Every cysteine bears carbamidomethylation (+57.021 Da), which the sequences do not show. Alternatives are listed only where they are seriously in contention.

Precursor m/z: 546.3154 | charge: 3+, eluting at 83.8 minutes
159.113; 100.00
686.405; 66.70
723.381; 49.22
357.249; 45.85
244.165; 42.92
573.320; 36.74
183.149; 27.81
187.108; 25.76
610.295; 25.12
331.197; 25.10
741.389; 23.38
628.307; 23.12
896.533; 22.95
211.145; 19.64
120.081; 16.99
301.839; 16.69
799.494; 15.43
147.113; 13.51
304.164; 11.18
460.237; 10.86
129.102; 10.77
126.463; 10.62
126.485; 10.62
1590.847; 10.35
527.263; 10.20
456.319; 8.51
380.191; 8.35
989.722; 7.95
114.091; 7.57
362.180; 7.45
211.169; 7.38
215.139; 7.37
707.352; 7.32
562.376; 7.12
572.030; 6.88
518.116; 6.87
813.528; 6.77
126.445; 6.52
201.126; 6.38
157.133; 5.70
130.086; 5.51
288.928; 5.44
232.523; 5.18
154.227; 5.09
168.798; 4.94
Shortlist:
* ELHFTIPLLLESPK (prob. 99%)
Molecular formula: C78H125N17O21
Monoisotopic mass: 1635.9236 Da
Explained intensity: 58%
Backbone bonds with an ion: 11 of 13
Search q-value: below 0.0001
Species: Sordaria macrospora
Precursor neutral mass: 1635.924 Da
Fragment annotation: y6 (686.405); b6-H2O (723.381); y2 (244.165); y5 (573.320); internal IP-CO (183.149); b5-H2O (610.295); y3 (331.197); b6 (741.389); b5 (628.307); y8 (896.533); internal IP (211.145); imm. F (120.081); y7 (799.494); y1 (147.113); y4 (460.237); y1-H2O (129.102); b4 (527.263); b3 (380.191); b3-H2O (362.180); a2 (215.139); y1-NH3 (130.086)

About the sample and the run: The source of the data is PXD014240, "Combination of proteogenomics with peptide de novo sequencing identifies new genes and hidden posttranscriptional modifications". Material from Sordaria macrospora was analysed. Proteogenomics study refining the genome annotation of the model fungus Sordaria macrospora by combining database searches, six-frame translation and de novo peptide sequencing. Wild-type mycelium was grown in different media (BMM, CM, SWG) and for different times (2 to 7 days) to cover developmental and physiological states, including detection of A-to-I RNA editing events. The sample: strain: R19027 (wild type); genotype: wild type; genome: PRJNA391581; material: mycelium; time: 7 days; medium: BMM liquid medium; method: trypsin digestion, pH 8. Proteolytic enzyme: trypsin.